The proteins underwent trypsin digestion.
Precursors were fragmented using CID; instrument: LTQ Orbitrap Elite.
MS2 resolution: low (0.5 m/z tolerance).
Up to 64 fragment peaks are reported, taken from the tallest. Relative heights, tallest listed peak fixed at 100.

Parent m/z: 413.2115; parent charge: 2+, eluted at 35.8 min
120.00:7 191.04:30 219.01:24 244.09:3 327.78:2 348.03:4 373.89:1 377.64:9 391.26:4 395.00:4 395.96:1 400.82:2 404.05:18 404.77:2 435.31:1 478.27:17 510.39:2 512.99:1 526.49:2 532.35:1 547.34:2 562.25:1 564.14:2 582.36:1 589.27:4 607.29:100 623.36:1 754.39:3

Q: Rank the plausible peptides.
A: AFESFPK, 99%

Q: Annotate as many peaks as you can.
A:
244.09 y2
391.26 y3
478.27 y4
607.29 y5
754.39 y6
377.64 y6²⁺
219.01 b2
348.03 b3
589.27 y5-H2O
191.04 a2
404.05 precursor-H2O²⁺
120.00 Imm-F